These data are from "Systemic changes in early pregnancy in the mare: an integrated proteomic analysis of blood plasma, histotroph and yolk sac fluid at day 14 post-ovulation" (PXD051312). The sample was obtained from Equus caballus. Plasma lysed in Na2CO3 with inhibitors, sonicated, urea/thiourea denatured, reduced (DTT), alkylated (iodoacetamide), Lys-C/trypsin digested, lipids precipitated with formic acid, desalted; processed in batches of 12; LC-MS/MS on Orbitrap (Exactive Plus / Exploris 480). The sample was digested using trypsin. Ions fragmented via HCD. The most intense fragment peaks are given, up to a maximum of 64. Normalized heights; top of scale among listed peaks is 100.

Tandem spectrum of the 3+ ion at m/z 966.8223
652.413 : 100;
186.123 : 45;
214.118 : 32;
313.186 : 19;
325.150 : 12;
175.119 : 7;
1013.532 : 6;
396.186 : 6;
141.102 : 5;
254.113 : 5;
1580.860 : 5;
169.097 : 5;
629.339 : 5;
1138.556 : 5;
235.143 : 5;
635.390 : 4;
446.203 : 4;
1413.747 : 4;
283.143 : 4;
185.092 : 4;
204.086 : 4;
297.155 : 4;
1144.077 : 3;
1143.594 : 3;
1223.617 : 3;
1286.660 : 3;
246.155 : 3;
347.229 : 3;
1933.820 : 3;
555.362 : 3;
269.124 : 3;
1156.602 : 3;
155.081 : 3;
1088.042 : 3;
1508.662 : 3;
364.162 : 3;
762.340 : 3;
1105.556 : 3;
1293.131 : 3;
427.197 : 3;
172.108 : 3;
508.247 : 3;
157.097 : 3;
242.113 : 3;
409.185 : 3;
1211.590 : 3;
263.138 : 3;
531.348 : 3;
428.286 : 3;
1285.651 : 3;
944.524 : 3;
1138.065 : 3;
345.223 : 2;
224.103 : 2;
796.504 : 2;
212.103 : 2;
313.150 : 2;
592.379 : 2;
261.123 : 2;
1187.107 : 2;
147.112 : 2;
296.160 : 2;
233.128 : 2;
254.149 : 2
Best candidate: GGPGSAVSPYPSFNPSSDVDALHKAITVK, 0.90
Formula: C129H200N34O42 | Mass error: -3.7 ppm | Bond coverage: 11 of 28 | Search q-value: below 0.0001 | Protein: Annexin A1 (ANXA1, Q8HZM6) | Protein positions: 30-58 | Order not shown by the fragments: G1-P3, S5-A6, P9-Y10, P11-N14, P15-L22, H23-K24, A25-I26, T27-V28
Labelled peaks:
652.413 : 100 ?;
186.123 : 45 ?;
214.118 : 32 ?;
313.186 : 19 ?;
325.150 : 12 ?;
175.119 : 7 ?;
1013.532 : 6 y19++;
396.186 : 6 ?;
141.102 : 5 ?;
254.113 : 5 ?;
1580.860 : 5 y15;
169.097 : 5 ?;
629.339 : 5 ?;
1138.556 : 5 ?;
235.143 : 5 ?;
635.390 : 4 ?;
446.203 : 4 ?;
1413.747 : 4 ?;
283.143 : 4 ?;
185.092 : 4 ?;
204.086 : 4 ?;
297.155 : 4 ?;
1144.077 : 3 ?;
1143.594 : 3 y21++;
1223.617 : 3 ?;
1286.660 : 3 ?;
246.155 : 3 ?;
347.229 : 3 y3;
1933.820 : 3 ?;
555.362 : 3 ?;
269.124 : 3 b4;
1156.602 : 3 ?;
155.081 : 3 ?;
1088.042 : 3 ?;
1508.662 : 3 ?;
364.162 : 3 ?;
762.340 : 3 ?;
1105.556 : 3 ?;
1293.131 : 3 ?;
427.197 : 3 b6;
172.108 : 3 ?;
508.247 : 3 b7-H2O;
157.097 : 3 ?;
242.113 : 3 ?;
409.185 : 3 b6-H2O;
1211.590 : 3 ?;
263.138 : 3 ?;
531.348 : 3 y5;
428.286 : 3 ?;
1285.651 : 3 ?;
944.524 : 3 ?;
1138.065 : 3 ?;
345.223 : 2 ?;
224.103 : 2 ?;
796.504 : 2 y7;
212.103 : 2 b3;
313.150 : 2 ?;
592.379 : 2 ?;
261.123 : 2 ?;
1187.107 : 2 y22++;
147.112 : 2 y1;
296.160 : 2 ?;
233.128 : 2 ?;
254.149 : 2 ?